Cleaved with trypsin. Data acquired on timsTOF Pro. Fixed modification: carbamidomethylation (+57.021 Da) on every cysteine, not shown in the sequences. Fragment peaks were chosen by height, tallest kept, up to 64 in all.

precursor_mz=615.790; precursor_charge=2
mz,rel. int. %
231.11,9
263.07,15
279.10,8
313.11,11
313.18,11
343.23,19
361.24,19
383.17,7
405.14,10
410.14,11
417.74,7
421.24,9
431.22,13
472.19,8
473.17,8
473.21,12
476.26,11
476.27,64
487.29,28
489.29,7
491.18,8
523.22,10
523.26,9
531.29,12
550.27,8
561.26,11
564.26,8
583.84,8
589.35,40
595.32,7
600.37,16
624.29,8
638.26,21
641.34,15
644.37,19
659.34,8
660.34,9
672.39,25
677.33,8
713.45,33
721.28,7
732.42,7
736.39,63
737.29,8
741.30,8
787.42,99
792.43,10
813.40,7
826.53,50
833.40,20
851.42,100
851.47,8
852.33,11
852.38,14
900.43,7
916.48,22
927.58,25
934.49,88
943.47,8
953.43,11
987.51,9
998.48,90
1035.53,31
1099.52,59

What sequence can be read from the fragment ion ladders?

The neutral mass calculated from the precursor m/z 615.790 and charge 2+ is 1229.565 Da.

y ions read from the C-terminal end; the starting point is water plus a proton (19.018):
y ion 361.24: +342.22 = an open gap
y ion 476.27: +115.03 = D
y ion 589.35: +113.08 = L/I
y ion 736.39: +147.04 = M(+15.99)
y ion 851.42: +115.03 = D
y ion 998.48: +147.06 = F
y ion 1099.52: +101.04 = T
Between the last y ion and the whole peptide (MH+): 131.05 = M

The steps fix MTFDM(+15.99)LD(342.22 Da), where a mass stands for residues that they leave open. I and L are not distinguished.

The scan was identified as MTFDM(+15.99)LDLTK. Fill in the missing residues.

Gap 342.22 -> LTK (342.227)
Peptide mass: 1229.567 Da (calculated).

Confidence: 0.99
Ions assigned:
m/z 361.24: y3+
m/z 476.27: y4+
m/z 589.35: y5+
m/z 736.39: y6+
m/z 851.42: y7+
m/z 998.48: y8+
m/z 1099.52: y9+
m/z 550.27: y9++
m/z 343.23: y3-H2O+
m/z 672.39: y6-CH4SO+
m/z 787.42: y7-CH4SO+
m/z 833.40: y7-H2O+
m/z 934.49: y8-CH4SO+
m/z 1035.53: y9-CH4SO+
m/z 737.29: b6-H2O+
m/z 852.33: b7-H2O+
m/z 410.14: internal FDM(+15.99)
m/z 491.18: internal DM(+15.99)LD
m/z 523.22: internal FDM(+15.99)L